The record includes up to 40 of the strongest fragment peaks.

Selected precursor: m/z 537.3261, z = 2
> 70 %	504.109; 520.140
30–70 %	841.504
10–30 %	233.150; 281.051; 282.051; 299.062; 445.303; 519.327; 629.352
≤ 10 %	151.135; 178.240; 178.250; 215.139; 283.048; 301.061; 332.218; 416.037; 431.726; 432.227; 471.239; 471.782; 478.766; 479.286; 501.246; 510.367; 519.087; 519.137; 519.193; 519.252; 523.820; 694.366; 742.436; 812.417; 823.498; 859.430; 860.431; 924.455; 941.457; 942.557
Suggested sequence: TLLDSVLVTL (99%)
Modified residues: none
Chemical formula: C49H88N10O16
Mass error: -0.3 ppm
Source protein: Fanconi anemia core complex-associated protein 100 (FAAP100, Q0VG06)
Fragment matches: {"b2": 215.139, "y2": 233.150, "y3": 332.218, "y4": 445.303, "b6": 629.352, "b7": 742.436, "b8-18": 823.498, "b8": 841.504, "b9": 942.557}

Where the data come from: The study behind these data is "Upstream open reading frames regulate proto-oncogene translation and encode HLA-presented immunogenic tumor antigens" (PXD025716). This sample is of Homo sapiens origin. The sample: material: CD34-enriched hematopoietic progenitor cells from mobilized blood; clinical group: benign (no hematological malignancy); extract: HLA class I peptides (W6/32 immunoaffinity); method: nano-LC-MS/MS, Orbitrap Fusion Lumos, CID, positive. Digestion enzyme: none used. Fragmentation technique: CID.